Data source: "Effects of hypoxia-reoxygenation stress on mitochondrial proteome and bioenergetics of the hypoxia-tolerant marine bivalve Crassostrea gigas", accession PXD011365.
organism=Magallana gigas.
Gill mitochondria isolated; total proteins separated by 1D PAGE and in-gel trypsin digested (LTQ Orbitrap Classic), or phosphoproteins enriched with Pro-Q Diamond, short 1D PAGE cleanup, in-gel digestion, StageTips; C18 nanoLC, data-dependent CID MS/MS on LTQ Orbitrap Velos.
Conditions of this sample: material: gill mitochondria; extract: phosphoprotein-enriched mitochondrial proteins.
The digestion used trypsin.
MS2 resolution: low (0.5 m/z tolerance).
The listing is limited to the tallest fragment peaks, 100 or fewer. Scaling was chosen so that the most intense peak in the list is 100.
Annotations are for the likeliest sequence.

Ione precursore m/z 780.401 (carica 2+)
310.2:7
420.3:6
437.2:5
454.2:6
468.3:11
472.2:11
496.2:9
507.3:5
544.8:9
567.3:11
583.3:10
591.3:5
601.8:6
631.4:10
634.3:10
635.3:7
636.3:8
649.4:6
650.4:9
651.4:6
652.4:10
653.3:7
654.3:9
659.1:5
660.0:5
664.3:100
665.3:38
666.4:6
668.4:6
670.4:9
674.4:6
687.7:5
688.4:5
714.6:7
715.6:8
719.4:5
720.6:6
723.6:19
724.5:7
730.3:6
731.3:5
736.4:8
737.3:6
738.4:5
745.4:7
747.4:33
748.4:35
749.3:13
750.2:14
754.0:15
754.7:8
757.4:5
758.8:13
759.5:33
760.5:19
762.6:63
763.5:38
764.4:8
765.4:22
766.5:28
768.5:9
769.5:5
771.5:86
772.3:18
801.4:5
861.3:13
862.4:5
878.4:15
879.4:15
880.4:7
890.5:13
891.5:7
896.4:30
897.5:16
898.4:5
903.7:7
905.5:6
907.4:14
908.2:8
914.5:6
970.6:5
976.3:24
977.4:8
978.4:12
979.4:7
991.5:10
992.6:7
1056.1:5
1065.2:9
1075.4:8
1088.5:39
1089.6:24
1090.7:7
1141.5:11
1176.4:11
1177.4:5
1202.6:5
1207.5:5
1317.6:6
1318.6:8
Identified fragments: 310.2: y2 +YK, 496.2: y4 +GE, 567.3: y5 +A, 664.3: y6 +P, 890.5: y8 +IL, 991.5: y9 +T, 1088.5: y10 +P, 544.8: y10(2+), 1202.6: y11 +N, 1317.6: y12 +D, 472.2: b4, 670.4: b6 +PT, 896.4: b8 +IL, 454.2: b4-H2O, 652.4: b6-H2O, 765.4: b7-H2O, 766.5: b7-NH3, 878.4: b8-H2O, 879.4: b8-NH3, 771.5: p-H2O(2+), 665.3: y6 13C, 880.4: b8-NH3 13C, 891.5: y8 13C, 897.5: b8 13C, 992.6: y9 13C, 1089.6: y10 13C
Sequence: EIDNPTILPAGEYK (firm)
Formula: C70H110N16O24; Theoretical neutral mass: 1558.7879 Da; Bond coverage: 9 of 13; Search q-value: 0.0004; Measured neutral mass: 1558.787 Da; Stretches of unproven order: E1-I2, G11-E12, Y13-K14